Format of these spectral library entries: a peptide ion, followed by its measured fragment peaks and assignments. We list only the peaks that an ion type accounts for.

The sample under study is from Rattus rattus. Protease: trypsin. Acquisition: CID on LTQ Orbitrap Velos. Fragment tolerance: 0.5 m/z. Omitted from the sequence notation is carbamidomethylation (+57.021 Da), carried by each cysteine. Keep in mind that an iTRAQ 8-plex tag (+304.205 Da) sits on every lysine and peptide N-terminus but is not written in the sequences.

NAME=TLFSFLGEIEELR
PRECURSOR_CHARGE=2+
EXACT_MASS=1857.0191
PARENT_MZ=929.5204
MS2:
288.2[25] y2,
406.3[29] b1,
417.4[12] y3,
491.4[10] a2,
501.3[18] b2-H2O,
519.4[38] b2,
638.5[19] a3,
659.4[36] y5,
660.5[11] y5 isotope,
666.5[36] b3,
667.4[9] b3 isotope,
735.6[18] b4-H2O,
753.6[22] b4,
754.6[10] b4 isotope,
788.6[10] y6,
845.5[93] y7,
846.6[27] y7 isotope,
882.6[27] b5-H2O,
883.7[10] b5-H2O isotope,
900.4[22] b5,
958.6[36] y8,
959.7[13] y8 isotope,
995.7[12] b6-H2O,
1013.8[45] b6,
1014.7[12] b6 isotope,
1070.7[19] b7,
1105.7[45] y9,
1106.7[23] y9 isotope,
1192.7[100] y10,
1193.6[53] y10 isotope,
1199.8[28] b8,
1200.7[15] b8 isotope,
1312.7[15] b9,
1339.7[92] y11,
1340.7[75] y11 isotope,
1441.8[12] b10,
1452.8[54] y12,
1570.8[26] b11,
1571.7[18] b11 isotope
END
Certainty: 0.90

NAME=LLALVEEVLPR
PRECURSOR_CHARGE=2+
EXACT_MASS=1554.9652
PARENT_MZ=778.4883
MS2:
255.3[5] y2-NH3,
272.3[11] y2,
385.3[7] y3,
390.4[11] a1,
418.4[63] b1,
484.4[28] y4,
485.4[6] y4 isotope,
503.4[8] a2,
531.4[39] b2,
532.3[10] b2 isotope,
602.5[36] b3,
603.5[6] b3 isotope,
613.4[16] y5,
687.5[7] a4,
715.6[25] b4,
716.5[8] b4 isotope,
724.5[5] y6-H2O,
742.5[33] y6,
814.7[14] b5,
841.6[32] y7,
842.5[10] y7 isotope,
943.7[26] b6,
944.7[10] b6 isotope,
954.7[46] y8,
955.7[14] y8 isotope,
1025.7[69] y9,
1026.7[36] y9 isotope,
1072.7[26] b7,
1073.8[7] b7 isotope,
1138.7[100] y10,
1139.8[52] y10 isotope,
1171.8[11] b8,
1284.9[8] b9
END
Certainty: 0.99

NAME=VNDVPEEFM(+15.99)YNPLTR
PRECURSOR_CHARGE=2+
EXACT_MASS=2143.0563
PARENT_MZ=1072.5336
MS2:
404.3[19] b1,
486.3[8] y4,
518.3[11] b2,
616.4[5] b3-NH3,
633.4[100] b3,
634.4[25] b3 isotope,
704.5[9] a4,
732.5[56] b4,
733.5[21] b4 isotope,
958.6[7] b6,
1087.6[13] b7,
1088.6[4] b7 isotope,
1186.6[6] y9,
1187.6[5] y9 isotope,
1234.6[6] b8,
1394.7[4] y11-H2O,
1412.7[54] y11,
1413.6[47] y11 isotope,
1511.7[33] y12,
1512.7[28] y12 isotope,
1740.7[19] y14,
1741.7[22] y14 isotope
END
Certainty: 0.99

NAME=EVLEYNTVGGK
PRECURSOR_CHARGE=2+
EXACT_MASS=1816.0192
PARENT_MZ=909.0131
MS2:
434.3[100] b1,
435.3[11] b1 isotope,
451.4[15] y1,
505.3[18] a2,
508.3[13] y2,
533.3[78] b2,
534.3[9] b2 isotope,
565.3[72] y3,
566.3[9] y3 isotope,
618.5[15] a3,
646.5[60] b3,
664.4[26] y4,
747.6[11] a4 or y5-H2O,
765.5[28] y5,
775.5[93] b4,
776.5[26] b4 isotope,
862.6[8] y6-NH3,
879.6[47] y6,
880.5[14] y6 isotope,
938.6[39] b5,
939.6[14] b5 isotope,
1042.7[72] y7,
1043.6[21] y7 isotope,
1052.6[33] b6,
1053.7[17] b6 isotope,
1135.7[25] b7-H2O,
1171.6[51] y8,
1172.6[27] y8 isotope,
1252.7[20] b8,
1253.7[14] b8 isotope,
1284.7[55] y9,
1285.7[27] y9 isotope,
1309.6[14] b9,
1310.8[12] b9 isotope,
1366.7[14] b10,
1367.7[14] b10 isotope,
1383.7[60] y10,
1384.7[35] y10 isotope
END
Certainty: 0.99

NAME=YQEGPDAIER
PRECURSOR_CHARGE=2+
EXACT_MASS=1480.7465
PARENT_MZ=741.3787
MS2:
304.4[5] y2,
440.4[12] a1,
468.3[44] b1,
469.3[7] b1 isotope,
488.3[100] y4,
489.3[19] y4 isotope,
568.3[7] a2,
596.3[29] b2,
597.4[7] b2 isotope,
697.5[13] a3,
700.4[16] y6,
701.6[7] y6 isotope,
708.4[9] b3-NH3,
757.5[63] y7,
758.5[28] y7 isotope,
782.5[7] b4,
868.5[9] y8-H2O,
886.5[22] y8,
887.6[9] y8 isotope,
994.6[59] b6,
995.5[27] b6 isotope,
1014.5[33] y9,
1015.5[17] y9 isotope,
1065.6[13] b7,
1307.6[19] b9,
1308.7[11] b9 isotope
END
Certainty: 0.99

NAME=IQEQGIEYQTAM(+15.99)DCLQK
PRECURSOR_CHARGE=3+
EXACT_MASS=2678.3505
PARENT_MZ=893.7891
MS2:
418.4[23] b1,
451.4[88] y1,
452.3[17] y1 isotope,
546.4[23] b2,
561.4[16] y2-H2O,
562.4[40] y2-NH3,
579.4[38] y2,
580.4[13] y2 isotope,
644.1[15] y8 2+,
675.5[17] b3,
692.6[30] y3,
693.5[12] y3 isotope,
739.2[60] b10-H2O 2+,
748.2[40] b10 2+,
774.7[29] b11-H2O 2+,
789.7[11] y10 2+,
803.6[30] b4,
852.6[42] y4,
853.7[16] y4 isotope,
857.3[13] b12 2+,
860.7[23] b5,
914.8[12] b13 2+,
967.6[68] y5,
968.6[30] y5 isotope,
973.7[84] b6,
974.7[31] b6 isotope,
1102.7[100] b7,
1103.7[44] b7 isotope,
1114.7[57] y6,
1115.7[39] y6 isotope,
1185.7[33] y7,
1186.6[16] y7 isotope,
1265.7[50] b8,
1266.7[23] b8 isotope,
1286.7[23] y8,
1287.7[15] y8 isotope,
1376.8[12] b9-NH3,
1393.7[43] b9,
1394.7[32] b9 isotope,
1494.8[16] b10,
1495.8[17] b10 isotope,
1565.8[19] b11,
1566.8[18] b11 isotope
END
Certainty: 0.99